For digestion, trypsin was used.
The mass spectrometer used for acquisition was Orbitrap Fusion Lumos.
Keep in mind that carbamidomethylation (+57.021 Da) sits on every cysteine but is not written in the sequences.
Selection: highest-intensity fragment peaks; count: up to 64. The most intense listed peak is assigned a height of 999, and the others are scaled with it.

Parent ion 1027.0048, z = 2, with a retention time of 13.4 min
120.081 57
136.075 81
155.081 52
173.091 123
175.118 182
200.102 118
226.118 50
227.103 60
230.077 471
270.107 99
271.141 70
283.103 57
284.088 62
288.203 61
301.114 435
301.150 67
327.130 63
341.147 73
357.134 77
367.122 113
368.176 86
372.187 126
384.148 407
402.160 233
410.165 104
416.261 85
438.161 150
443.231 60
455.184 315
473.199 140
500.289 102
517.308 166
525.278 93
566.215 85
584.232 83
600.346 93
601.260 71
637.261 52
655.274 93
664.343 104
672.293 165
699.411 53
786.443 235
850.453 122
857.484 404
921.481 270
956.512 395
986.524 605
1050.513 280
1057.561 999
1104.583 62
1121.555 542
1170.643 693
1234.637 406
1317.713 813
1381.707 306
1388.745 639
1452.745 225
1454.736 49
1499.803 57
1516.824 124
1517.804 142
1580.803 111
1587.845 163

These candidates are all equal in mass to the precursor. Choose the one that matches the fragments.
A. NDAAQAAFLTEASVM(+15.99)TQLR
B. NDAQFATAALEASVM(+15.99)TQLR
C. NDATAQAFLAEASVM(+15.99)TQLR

C, namely NDATAQAFLAEASVM(+15.99)TQLR.

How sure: 99%
Annotation:
1057.561 → y10-CH4SO
1317.713 → y12-CH4SO
1170.643 → y11-CH4SO
1388.745 → y13-CH4SO
986.524 → y9-CH4SO
1121.555 → y10
230.077 → b2
301.114 → b3
384.148 → b4-H2O
1234.637 → y11
857.484 → y8-CH4SO
455.184 → b5-H2O
1381.707 → y12
1050.513 → y9
921.481 → y8
786.443 → y7-CH4SO
402.160 → b4
1452.745 → y13
175.118 → y1
517.308 → y4
672.293 → b7
1587.845 → y15-CH4SO
473.199 → b5
372.187 → internal ATAQ
173.091 → internal AT
850.453 → y7
200.102 → internal AQ
1580.803 → y14
664.343 → y5
655.274 → b7-NH3
600.346 → y5-CH4SO
416.261 → y3
584.232 → b6-NH3
601.260 → b6
271.141 → internal AQA
301.150 → internal TAQ
284.088 → b3-NH3
288.203 → y2
120.081 → F immonium
283.103 → b3-H2O
699.411 → y6-CH4SO
155.081 → internal AT-H2O